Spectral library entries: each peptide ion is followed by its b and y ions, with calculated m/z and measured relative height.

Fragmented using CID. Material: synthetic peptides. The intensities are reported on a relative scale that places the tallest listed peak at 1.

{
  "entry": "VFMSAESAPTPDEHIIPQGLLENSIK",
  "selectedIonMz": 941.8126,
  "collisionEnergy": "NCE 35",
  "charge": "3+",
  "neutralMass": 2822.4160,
  "peak_list": [[536.25,0.02,"b5"],[549.81,0.06,"y10^2+"],[665.30,0.02,"b6"],[703.40,0.01,"y6"],[752.33,0.02,"b7"],[795.95,0.02,"y14^2+"],[806.87,0.04,"b15^2+"],[823.37,0.11,"b8"],[853.46,0.03,"y15^2+"],[863.41,0.08,"b16^2+"],[873.50,0.02,"y8"],[901.99,0.11,"y16^2+"],[920.42,0.01,"b9"],[1001.56,1.00,"y9"],[1021.47,0.01,"b10"],[1036.55,0.24,"y19^2+"],[1080.07,0.29,"y20^2+"],[1098.62,0.16,"y10"],[1144.59,0.25,"y21^2+"],[1180.11,0.10,"y22^2+"],[1211.70,0.02,"y11"],[1223.63,0.14,"y23^2+"],[1289.15,0.12,"y24^2+"],[1725.82,0.02,"b16"]]
}

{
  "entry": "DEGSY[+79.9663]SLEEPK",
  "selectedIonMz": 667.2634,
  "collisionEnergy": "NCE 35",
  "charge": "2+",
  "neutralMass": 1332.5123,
  "peak_list": [[244.17,0.24,"y2"],[245.08,0.21,"b2"],[302.10,0.07,"b3"],[373.21,0.19,"y3"],[389.13,0.10,"b4"],[502.25,0.15,"y4"],[516.72,0.10,"y8^2+"],[545.23,1.00,"y9^2+"],[609.75,0.11,"y10^2+"],[615.33,0.16,"y5"],[632.16,0.12,"b5"],[702.37,0.34,"y6"],[719.19,0.02,"b6"],[832.28,0.06,"b7"],[945.40,0.46,"y7"],[961.32,0.17,"b8"],[1032.43,0.16,"y8"],[1089.45,0.85,"y9"],[1090.36,0.48,"b9"],[1187.41,0.03,"b10"]]
}

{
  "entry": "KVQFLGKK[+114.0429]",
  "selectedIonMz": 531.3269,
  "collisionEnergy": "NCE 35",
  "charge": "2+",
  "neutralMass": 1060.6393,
  "peak_list": [[228.17,0.20,"b2"],[261.16,0.09,"y1"],[280.18,0.02,"y4^2+"],[353.72,0.03,"y5^2+"],[356.23,0.15,"b3"],[389.25,0.28,"y2"],[401.25,0.17,"b7^2+"],[417.75,0.08,"y6^2+"],[446.27,1.00,"y3"],[467.28,0.22,"y7^2+"],[503.30,0.92,"b4"],[559.36,0.54,"y4"],[616.38,0.47,"b5"],[673.40,0.07,"b6"],[706.42,0.96,"y5"],[801.50,0.09,"b7"],[834.48,0.71,"y6"],[933.55,0.89,"y7"]]
}

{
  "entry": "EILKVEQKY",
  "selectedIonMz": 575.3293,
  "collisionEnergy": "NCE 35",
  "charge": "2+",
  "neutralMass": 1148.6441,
  "peak_list": [[182.08,0.32,"y1"],[243.13,0.23,"b2"],[292.19,0.05,"b5^2+"],[310.18,0.34,"y2"],[356.22,0.11,"b3"],[356.72,0.16,"b6^2+"],[397.72,0.12,"y6^2+"],[420.74,0.32,"b7^2+"],[438.23,0.41,"y3"],[454.27,0.70,"y7^2+"],[484.31,1.00,"b4"],[510.81,0.36,"y8^2+"],[583.38,0.11,"b5"],[666.35,0.64,"y5"],[712.42,0.57,"b6"],[794.44,0.48,"y6"],[840.48,0.46,"b7"],[907.52,0.59,"y7"],[968.58,0.54,"b8"]]
}

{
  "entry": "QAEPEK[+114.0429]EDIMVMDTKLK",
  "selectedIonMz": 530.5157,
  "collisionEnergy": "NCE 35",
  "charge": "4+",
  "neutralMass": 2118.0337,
  "peak_list": [[200.10,0.02,"b2"],[245.17,0.06,"y4^2+"],[260.20,0.02,"y2"],[302.69,0.01,"y5^2+"],[329.15,0.03,"b3"],[360.20,0.03,"y9^3+"],[368.21,0.10,"y6^2+"],[388.29,0.02,"y3"],[398.55,0.01,"y10^3+"],[399.19,0.03,"b6^2+"],[417.74,0.10,"y7^2+"],[441.56,0.03,"y11^3+"],[463.71,0.05,"b7^2+"],[483.26,0.15,"y8^2+"],[489.34,0.06,"y4"],[521.23,0.35,"b8^2+"],[522.27,0.24,"y12^3+"],[539.80,0.04,"y9^2+"],[555.24,0.06,"b5"],[565.29,0.01,"y13^3+"],[577.77,0.04,"b9^2+"],[597.64,1.00,"y14^3+"],[604.37,0.16,"y5"],[620.62,0.03,"b15^3+"],[640.65,0.03,"y15^3+"],[643.29,0.04,"b10^2+"],[658.32,0.03,"b16^3+"],[661.84,0.16,"y11^2+"],[664.33,0.04,"y16^3+"],[692.82,0.03,"b11^2+"],[735.41,0.14,"y6"],[758.34,0.03,"b12^2+"],[782.91,0.04,"y12^2+"],[815.86,0.01,"b13^2+"],[834.48,0.06,"y7"],[895.95,0.02,"y14^2+"]]
}

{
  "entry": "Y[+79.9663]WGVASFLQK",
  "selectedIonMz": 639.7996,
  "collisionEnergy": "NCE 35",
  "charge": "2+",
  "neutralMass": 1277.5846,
  "peak_list": [[275.17,0.03,"y2"],[388.26,0.04,"y3"],[430.12,0.56,"b2"],[487.14,0.23,"b3"],[518.28,0.03,"y9^2+"],[535.32,0.11,"y4"],[586.21,0.42,"b4"],[622.36,0.33,"y5"],[657.24,0.16,"b5"],[693.39,0.98,"y6"],[744.28,0.04,"b6"],[792.46,0.10,"y7"],[849.48,1.00,"y8"],[891.34,0.04,"b7"],[1004.43,0.08,"b8"],[1132.49,0.11,"b9"]]
}

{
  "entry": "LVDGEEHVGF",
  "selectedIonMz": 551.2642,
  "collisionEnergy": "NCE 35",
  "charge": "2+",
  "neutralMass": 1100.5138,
  "peak_list": [[166.09,0.02,"y1"],[213.16,0.20,"b2"],[223.11,0.03,"y2"],[322.18,0.01,"y3"],[328.19,0.06,"b3"],[445.19,0.04,"y8^2+"],[459.24,0.04,"y4"],[468.72,0.05,"b9^2+"],[494.72,0.04,"y9^2+"],[514.25,0.03,"b5"],[588.28,0.07,"y5"],[643.29,0.01,"b6"],[717.32,0.02,"y6"],[774.34,0.13,"y7"],[780.35,0.03,"b7"],[879.42,0.06,"b8"],[889.37,1.00,"y8"],[936.44,0.05,"b9"],[988.44,0.03,"y9"]]
}

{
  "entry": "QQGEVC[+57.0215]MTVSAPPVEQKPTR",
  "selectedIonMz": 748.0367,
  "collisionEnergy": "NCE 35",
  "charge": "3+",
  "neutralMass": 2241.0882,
  "peak_list": [[315.19,0.01,"y5^2+"],[373.22,0.04,"y3"],[379.71,0.02,"y6^2+"],[477.77,0.04,"y8^2+"],[501.31,0.02,"y4"],[526.30,1.00,"y9^2+"],[542.26,0.08,"b5"],[561.82,0.08,"y10^2+"],[605.33,0.22,"y11^2+"],[629.37,0.03,"y5"],[654.87,0.17,"y12^2+"],[702.29,0.01,"b6"],[705.39,0.18,"y13^2+"],[758.42,0.02,"y6"],[770.91,0.14,"y14^2+"],[850.93,0.59,"y15^2+"],[857.48,0.01,"y7"],[900.46,0.45,"y16^2+"],[954.54,0.05,"y8"],[964.98,0.03,"y17^2+"],[993.49,0.22,"y18^2+"],[1051.59,0.32,"y9"],[1191.51,0.01,"b11"],[1209.66,0.04,"y11"]]
}

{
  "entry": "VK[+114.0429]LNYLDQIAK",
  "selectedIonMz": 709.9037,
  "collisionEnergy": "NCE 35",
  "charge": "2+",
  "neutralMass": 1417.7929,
  "peak_list": [[218.15,0.03,"y2"],[331.23,0.03,"y3"],[342.21,0.17,"b2"],[366.71,0.05,"b5^2+"],[455.30,0.17,"b3"],[459.29,0.15,"y4"],[480.76,0.02,"b7^2+"],[544.79,0.02,"b8^2+"],[569.34,0.07,"b4"],[574.32,0.12,"y5"],[601.33,0.01,"b9^2+"],[660.37,0.31,"y10^2+"],[687.40,0.23,"y6"],[732.40,0.07,"b5"],[845.49,0.08,"b6"],[850.47,0.21,"y7"],[960.51,0.12,"b7"],[964.51,0.50,"y8"],[1077.59,1.00,"y9"],[1088.57,0.03,"b8"],[1201.66,0.09,"b9"],[1272.69,0.10,"b10"]]
}

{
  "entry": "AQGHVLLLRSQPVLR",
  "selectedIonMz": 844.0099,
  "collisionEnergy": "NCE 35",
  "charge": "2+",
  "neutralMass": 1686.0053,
  "peak_list": [[288.20,0.05,"y2"],[394.18,0.29,"b4"],[484.32,0.52,"y4"],[493.25,0.48,"b5"],[597.89,0.10,"y10^2+"],[602.35,0.29,"b11^2+"],[606.34,0.48,"b6"],[612.38,0.19,"y5"],[647.42,0.10,"y11^2+"],[650.88,0.14,"b12^2+"],[699.41,0.76,"y6"],[700.41,0.57,"b13^2+"],[715.95,0.33,"y12^2+"],[719.42,0.43,"b7"],[744.46,0.33,"y13^2+"],[756.95,0.29,"b14^2+"],[808.49,0.10,"y14^2+"],[832.50,0.14,"b8"],[968.60,0.10,"y8"],[988.61,0.33,"b9"],[1075.64,0.14,"b10"],[1081.68,0.10,"y9"],[1194.77,0.10,"y10"],[1203.70,1.00,"b11"],[1399.82,0.19,"b13"],[1512.90,0.86,"b14"]]
}

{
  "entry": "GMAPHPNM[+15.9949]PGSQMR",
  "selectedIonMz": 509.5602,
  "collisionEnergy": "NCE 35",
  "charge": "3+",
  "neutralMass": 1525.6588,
  "peak_list": [[189.07,0.08,"b2"],[260.11,0.05,"b3"],[338.17,0.11,"y6^2+"],[426.68,0.20,"b8^2+"],[434.22,0.02,"y3"],[475.20,0.02,"b9^2+"],[494.22,0.07,"b5"],[517.23,0.03,"y9^2+"],[521.25,0.03,"y4"],[547.23,0.02,"b11^2+"],[578.27,0.02,"y5"],[585.76,0.07,"y10^2+"],[634.29,0.54,"y11^2+"],[669.81,1.00,"y12^2+"],[675.32,0.24,"y6"],[676.78,0.07,"b13^2+"],[705.31,0.01,"b7"],[852.35,0.05,"b8"]]
}

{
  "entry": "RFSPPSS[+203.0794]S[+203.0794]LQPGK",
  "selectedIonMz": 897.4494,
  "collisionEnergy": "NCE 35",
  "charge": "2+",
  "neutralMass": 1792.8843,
  "peak_list": [[301.19,0.03,"y3"],[795.89,1.00,"b11^2+"],[1493.71,0.03,"b10"],[1590.76,0.06,"b11"]]
}

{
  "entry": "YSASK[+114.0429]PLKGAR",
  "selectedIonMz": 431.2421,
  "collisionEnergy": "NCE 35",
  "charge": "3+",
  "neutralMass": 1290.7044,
  "peak_list": [[251.10,0.11,"b2"],[303.18,0.02,"y3"],[321.21,0.04,"y6^2+"],[442.28,0.04,"y7^2+"],[485.79,0.21,"y8^2+"],[521.31,1.00,"y9^2+"],[564.83,0.54,"y10^2+"],[641.41,0.02,"y6"]]
}